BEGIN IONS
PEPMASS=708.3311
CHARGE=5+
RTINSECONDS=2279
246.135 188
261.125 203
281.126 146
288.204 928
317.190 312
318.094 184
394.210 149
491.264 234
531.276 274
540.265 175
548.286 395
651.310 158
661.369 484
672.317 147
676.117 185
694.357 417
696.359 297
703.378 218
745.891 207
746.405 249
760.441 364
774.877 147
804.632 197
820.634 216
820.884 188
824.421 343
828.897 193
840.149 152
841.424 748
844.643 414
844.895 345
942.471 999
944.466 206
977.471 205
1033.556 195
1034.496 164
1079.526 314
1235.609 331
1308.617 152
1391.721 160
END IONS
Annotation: y2 = 288.204 | y5 = 694.357 | y6 = 841.424 | y7 = 942.471 | y8 = 1079.526 | y8²⁺ = 540.265 | b2 = 261.125
Putative peptide: YPIEHGIIT[+79.9663]NWDDMEKIWHHTFYNELR (confidence 0.40) or none of these (confidence 0.60)

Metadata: Material from Homo sapiens was analysed. Recorded for this sample: material: primary hepatic stellate cells; treatment: vehicle (PBS); time: 1 h; extract: anti-His tag co-immunoprecipitation. The peptides result from digestion with trypsin. How were the spectra acquired? On Orbitrap Fusion, using HCD.